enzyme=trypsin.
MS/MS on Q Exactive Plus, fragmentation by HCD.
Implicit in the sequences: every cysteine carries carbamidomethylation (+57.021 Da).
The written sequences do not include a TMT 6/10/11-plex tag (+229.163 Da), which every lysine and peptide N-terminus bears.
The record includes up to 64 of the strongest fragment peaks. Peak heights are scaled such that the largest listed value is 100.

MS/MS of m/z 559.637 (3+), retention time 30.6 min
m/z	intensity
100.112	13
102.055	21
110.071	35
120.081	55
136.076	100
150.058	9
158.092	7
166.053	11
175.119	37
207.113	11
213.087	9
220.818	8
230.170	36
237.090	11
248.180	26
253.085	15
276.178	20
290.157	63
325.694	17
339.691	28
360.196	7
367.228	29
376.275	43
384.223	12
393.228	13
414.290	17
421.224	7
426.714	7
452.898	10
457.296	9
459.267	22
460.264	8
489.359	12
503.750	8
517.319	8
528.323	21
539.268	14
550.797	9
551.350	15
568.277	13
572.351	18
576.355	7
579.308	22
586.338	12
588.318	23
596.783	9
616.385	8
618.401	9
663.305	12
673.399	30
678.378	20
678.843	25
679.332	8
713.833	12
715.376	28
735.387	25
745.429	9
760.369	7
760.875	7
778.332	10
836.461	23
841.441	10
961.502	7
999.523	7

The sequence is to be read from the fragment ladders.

The precursor at m/z 559.637, charge 3+, has a neutral mass of 1675.889 Da.

y series (read from the C-terminus; start 19.018, water plus a proton):
y1 175.119: +156.101 = R
y3 360.196: +185.077 = a gap that may be A + N, or G + Q (this step gives no order)
y4 459.267: +99.071 = V
y5 572.351: +113.084 = L/I
y6 673.399: +101.048 = T
y7 836.461: +163.062 = Y
y8 999.523: +163.062 = Y
Gap between the last y ion and the whole peptide (MH+): 677.37 = an open gap

b series, N-terminal end first, starting from the mass of a proton (1.007):
b1 367.228: +366.221 = H with the terminal +229.16
b3 579.308: +212.080 = a gap that may be D + P (this step gives no order)
b4 678.378: +99.070 = V
b5 841.441: +163.063 = Y

Combined: H[212.080 Da]VYYTLV[185.077 Da]R. These steps give only the mass of each gap. Mass does not tell L from I, so L stands for either.

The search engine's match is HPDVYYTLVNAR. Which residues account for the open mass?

PD accounts for the 212.080 gap (calc. 212.080).
NA accounts for the 185.077 gap (calc. 185.080).
Whole peptide: calculated 1675.888 Da, measured 1675.889.

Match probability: 99%
Peaks accounted for:
immonium Y 136.076
b3²⁺ 290.157
y1 175.119
whole tag 230.170
immonium H 110.071
y6 673.399
b1 367.228
b4²⁺ 339.691
y7 836.461
b3 579.308
y4 459.267
b4 678.378
y5 572.351
b5 841.441
b5²⁺ 421.224
y3 360.196
y1-NH3 158.092
y8 999.523